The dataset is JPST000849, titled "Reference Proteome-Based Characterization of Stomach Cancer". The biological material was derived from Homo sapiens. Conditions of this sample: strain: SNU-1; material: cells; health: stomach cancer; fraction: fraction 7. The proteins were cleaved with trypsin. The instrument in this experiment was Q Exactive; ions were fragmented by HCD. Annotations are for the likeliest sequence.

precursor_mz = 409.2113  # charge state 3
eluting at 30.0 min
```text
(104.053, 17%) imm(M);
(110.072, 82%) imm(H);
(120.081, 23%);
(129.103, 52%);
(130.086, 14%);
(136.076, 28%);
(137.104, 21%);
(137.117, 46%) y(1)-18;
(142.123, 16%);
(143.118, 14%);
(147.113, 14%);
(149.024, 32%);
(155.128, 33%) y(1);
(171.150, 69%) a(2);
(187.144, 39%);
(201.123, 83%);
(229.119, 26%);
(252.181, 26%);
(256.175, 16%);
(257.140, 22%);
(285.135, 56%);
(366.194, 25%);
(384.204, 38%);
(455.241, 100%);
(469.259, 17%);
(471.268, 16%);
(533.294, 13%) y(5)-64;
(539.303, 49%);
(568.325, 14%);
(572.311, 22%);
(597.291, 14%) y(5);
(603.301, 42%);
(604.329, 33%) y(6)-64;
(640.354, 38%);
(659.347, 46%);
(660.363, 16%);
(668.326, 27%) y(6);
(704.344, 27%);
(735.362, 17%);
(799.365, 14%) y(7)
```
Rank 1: VVDLMAHM(+15.99)ASK(+8.01)
Posterior probability: 65%
Also possible: none